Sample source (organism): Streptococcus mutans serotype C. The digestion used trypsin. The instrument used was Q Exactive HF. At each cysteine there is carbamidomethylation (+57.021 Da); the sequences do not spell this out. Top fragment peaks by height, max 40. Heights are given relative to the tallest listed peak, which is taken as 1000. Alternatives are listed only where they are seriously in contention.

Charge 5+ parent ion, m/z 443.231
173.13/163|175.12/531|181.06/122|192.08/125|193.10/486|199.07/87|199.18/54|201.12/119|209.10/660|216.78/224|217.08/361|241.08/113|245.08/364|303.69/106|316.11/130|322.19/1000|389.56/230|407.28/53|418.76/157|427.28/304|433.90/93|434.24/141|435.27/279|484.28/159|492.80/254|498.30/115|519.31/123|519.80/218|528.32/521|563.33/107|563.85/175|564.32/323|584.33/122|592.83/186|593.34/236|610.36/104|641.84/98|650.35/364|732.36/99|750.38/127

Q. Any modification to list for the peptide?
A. No, none to report.

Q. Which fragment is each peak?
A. {"y1 +R": 175.12, "y7^2": 427.28, "y8^2 +M": 492.80, "y9^2 +A": 528.32, "y10^2 +E": 592.83, "y11^2 +D": 650.35, "y11^3": 433.90, "b2 +AH": 209.10, "b3 +L": 322.19, "b4 +I": 435.27, "b5 +E": 564.32, "b7 +EG": 750.38, "y7-NH3^2": 418.76, "y8-NH3^2": 484.28, "y9-NH3^2": 519.80, "y10-NH3^2": 584.33, "y11-NH3^2": 641.84, "b7-H2O": 732.36, "a4": 407.28, "DE-CO internal": 217.08, "DE internal": 245.08, "EEG internal": 316.11, "y11^3 iso1": 434.24, "y10^2 iso1": 593.34}

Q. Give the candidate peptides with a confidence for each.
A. AHLIEEGYDEAMGVRPLRR 99%

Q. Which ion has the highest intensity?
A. The m/z 322.19 peak is b3, meaning the first 3 residues (AHL), charge 1+.

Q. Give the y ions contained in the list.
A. y1, y7, y8, y9, y10 and y11.

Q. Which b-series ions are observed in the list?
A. b2, b3, b4, b5 and b7.

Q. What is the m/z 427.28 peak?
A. Assignment for m/z 427.28: y7^2, i.e. the last 7 residues (GVRPLRR), charge 2+.